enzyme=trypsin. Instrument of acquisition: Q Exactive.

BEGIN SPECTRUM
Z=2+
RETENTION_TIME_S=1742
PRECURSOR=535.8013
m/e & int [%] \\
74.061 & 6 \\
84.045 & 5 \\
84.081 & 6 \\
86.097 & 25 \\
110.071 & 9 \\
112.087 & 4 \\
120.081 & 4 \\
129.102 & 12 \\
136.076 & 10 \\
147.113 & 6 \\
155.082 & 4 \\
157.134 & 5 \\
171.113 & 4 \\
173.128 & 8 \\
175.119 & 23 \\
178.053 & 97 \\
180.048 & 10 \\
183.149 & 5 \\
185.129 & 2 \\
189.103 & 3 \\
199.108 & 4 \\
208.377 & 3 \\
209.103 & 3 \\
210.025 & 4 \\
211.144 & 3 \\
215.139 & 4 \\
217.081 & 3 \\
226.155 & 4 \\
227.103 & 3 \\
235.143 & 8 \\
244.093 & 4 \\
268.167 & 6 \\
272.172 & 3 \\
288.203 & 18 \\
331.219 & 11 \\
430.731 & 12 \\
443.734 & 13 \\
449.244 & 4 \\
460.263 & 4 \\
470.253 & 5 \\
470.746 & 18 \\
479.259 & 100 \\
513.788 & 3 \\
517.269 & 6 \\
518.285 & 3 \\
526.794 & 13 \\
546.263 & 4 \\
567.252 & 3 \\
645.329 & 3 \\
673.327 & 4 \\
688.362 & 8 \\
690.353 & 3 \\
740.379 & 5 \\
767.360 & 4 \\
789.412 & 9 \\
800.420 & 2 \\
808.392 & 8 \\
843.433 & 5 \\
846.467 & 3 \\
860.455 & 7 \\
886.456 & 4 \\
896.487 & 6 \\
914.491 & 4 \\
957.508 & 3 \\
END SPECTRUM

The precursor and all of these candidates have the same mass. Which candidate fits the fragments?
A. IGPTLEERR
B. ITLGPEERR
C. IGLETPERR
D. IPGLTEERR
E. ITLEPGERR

Best fit: D
Totals of matched b and y ions: 9 for A, 8 for B, 8 for C, 12 for D and 8 for E.

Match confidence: near certain, 99%
Fragment assignments:
* 74.06 = T immonium
* 84.05 = E-H2O immonium
* 86.10 = L/I immonium
* 112.09 = R-NH3 immonium
* 155.08 = int. PG
* 171.11 = int. GL
* 175.12 = y1
* 183.15 = a2
* 211.14 = b2
* 215.14 = int. LT
* 268.17 = b3
* 331.22 = y2
* 430.73 = y7++
* 460.26 = y3
* 470.25 = y8-H2O++
* 470.75 = y8-NH3++
* 479.26 = y8++
* 526.79 = prec-H2O++
* 673.33 = y5-NH3
* 690.35 = y5
* 740.38 = b7
* 843.43 = y7-NH3
* 860.46 = y7
* 896.49 = b8
* 957.51 = y8